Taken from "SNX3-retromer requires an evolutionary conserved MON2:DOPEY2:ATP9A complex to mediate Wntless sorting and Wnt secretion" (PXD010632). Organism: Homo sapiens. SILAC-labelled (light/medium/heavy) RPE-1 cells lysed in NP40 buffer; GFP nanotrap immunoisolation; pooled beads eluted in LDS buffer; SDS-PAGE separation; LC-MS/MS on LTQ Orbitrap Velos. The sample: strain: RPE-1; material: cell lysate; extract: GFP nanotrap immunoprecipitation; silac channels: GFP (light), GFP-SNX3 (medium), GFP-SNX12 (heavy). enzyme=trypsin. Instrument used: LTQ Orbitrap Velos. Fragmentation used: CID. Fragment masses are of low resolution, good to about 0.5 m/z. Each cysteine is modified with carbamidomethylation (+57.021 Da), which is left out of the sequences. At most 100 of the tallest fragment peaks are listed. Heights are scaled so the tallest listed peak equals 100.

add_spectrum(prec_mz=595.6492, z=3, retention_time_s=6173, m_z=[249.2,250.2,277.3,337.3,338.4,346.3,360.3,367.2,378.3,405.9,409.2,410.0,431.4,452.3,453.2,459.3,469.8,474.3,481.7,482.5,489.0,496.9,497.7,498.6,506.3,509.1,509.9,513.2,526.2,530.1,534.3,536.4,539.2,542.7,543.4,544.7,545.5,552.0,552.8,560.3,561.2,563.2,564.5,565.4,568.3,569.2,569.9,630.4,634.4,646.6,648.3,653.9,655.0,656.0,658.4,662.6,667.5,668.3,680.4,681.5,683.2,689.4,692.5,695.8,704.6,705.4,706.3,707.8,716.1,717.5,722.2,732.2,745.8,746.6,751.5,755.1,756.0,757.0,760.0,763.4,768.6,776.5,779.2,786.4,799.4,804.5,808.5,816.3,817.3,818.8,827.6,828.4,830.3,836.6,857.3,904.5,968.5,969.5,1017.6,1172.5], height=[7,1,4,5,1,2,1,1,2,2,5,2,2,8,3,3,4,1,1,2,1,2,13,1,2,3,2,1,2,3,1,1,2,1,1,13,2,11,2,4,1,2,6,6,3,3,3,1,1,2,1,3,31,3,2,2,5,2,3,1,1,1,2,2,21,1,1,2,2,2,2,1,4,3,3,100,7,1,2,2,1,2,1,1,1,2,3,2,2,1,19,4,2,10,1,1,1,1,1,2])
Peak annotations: 337.3 y3+ +VGR(+6.02), 452.3 y4+ +D, 565.4 y5+ +I, 680.4 y6+ +D, 409.2 y7++ +H, 655.0 y11++, 704.6 y12++ +V, 755.1 y13++ +T, 836.6 y14++ +Y, 277.3 b2+ +IY, 378.3 b3+ +T, 667.5 b11++, 497.7 y13-H2O+++, 827.6 y14-H2O++, 459.3 b4-H2O+, 751.5 b6-NH3+, 544.7 b9-H2O++, 249.2 a2+, 453.2 y4+ 13C, 681.5 y6+ 13C
Proposed peptide: IYTVYQLSHDIDVGR(+6.02)
Assignment confidence: 99%
Modifications: a heavy SILAC label on R15 | Error: +3.2 ppm | Matched intensity: 61% | Species: Homo sapiens | Residues whose order the peaks leave open: Y5-S8, V13-R15